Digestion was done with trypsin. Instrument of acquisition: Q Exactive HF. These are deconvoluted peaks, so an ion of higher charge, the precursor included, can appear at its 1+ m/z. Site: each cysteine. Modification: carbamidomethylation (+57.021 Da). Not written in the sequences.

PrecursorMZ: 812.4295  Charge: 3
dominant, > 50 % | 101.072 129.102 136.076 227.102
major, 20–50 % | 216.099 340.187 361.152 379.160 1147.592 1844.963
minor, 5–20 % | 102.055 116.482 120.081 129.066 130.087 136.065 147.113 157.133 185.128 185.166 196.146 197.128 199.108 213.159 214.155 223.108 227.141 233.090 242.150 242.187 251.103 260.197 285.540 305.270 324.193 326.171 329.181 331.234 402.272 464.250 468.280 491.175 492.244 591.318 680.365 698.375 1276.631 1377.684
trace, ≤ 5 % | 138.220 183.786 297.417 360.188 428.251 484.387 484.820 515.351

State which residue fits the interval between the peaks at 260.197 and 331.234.
A difference of 71.037 is observed; it matches alanine (A), residue mass 71.037.

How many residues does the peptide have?
It has 22 residues.

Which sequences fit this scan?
{"YSQLVPEIKTEPDYDAALAALK": "near certain"}

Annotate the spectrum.
101.072	immonium Q
136.076	immonium Y
129.102	y1-H2O+
1147.592	y11+
379.160	b3+
340.187	internal PEI
361.152	b3-H2O+
1844.963	y17+
492.244	b4+
329.181	internal SQL
147.113	y1+
1377.684	y13+
242.187	y2-H2O+
402.272	y4+
260.197	y2+
251.103	b2+
698.375	internal PEIKTE
223.108	a2+
130.087	y1-NH3+
468.280	internal PEIK
464.250	a4+
331.234	y3+
102.055	immonium E
233.090	b2-H2O+
1276.631	y12+
491.175	internal PDYD
591.318	b5+
326.171	internal VPE
515.351	y5+
428.251	internal SQLV

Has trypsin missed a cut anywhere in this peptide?
Number missed: 1, directly after K9.